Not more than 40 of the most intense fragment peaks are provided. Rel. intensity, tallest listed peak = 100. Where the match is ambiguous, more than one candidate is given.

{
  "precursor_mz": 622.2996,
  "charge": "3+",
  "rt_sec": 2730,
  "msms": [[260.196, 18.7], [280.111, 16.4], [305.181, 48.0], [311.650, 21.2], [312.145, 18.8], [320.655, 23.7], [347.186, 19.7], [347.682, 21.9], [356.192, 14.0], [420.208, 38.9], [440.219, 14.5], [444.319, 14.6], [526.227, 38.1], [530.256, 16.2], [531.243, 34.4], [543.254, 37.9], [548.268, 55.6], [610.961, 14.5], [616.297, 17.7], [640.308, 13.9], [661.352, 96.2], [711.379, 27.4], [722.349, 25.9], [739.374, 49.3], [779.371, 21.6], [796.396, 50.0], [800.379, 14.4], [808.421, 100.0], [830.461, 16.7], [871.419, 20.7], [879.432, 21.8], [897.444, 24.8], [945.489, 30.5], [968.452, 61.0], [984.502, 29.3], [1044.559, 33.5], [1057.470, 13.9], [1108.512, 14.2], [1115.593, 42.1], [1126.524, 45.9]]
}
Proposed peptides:
#1 QEREPVGTC(cam)FLQDGTK (99%)
Modifications: carbamidomethylation on C9 | Formula: C78H125N23O28S | Calculated mass: 1863.8785 Da | Matched intensity: 75% | Backbone bonds with an ion: 10 of 15 | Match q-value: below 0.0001 | Protein's organism: Homo sapiens | Observed mass: 1863.877 Da | Order not shown by the fragments: Q1-E4, G14-K16
Assigned peaks:
305.181,y3
311.650,b5-H2O 2+
312.145,b5-NH3 2+
320.655,b5 2+
420.208,y4
440.219,b8-H2O 2+
526.227,b4-NH3
530.256,y5-H2O
531.243,y5-NH3
543.254,b4
548.268,y5
616.297,precursor-H2O 3+
640.308,b5
661.352,y6
711.379,a6
722.349,b6-NH3
739.374,b6
779.371,b7-NH3
796.396,b7
808.421,y7
879.432,b8-H2O
897.444,b8
968.452,y8
1057.470,b9
1108.512,y10-H2O
1126.524,y10
Another precursor seems to contribute: KAVDEAADALLK (2+, m/z 622.35): y2 260.196, y4 444.319, b8 800.379, y8 830.461, b9 871.419, y9 945.489, b10 984.502, y10 1044.559, y11 1115.593

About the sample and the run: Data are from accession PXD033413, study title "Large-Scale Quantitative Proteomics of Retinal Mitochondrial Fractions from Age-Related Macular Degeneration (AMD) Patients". Sample from Homo sapiens. Experimental condition: material: retinal pigment epithelium, organelle-enriched fraction; clinical group: no AMD (Minnesota Grading System stage 1). The enzyme used for digestion was trypsin. The mass spectrometer used for acquisition was Orbitrap Fusion Lumos.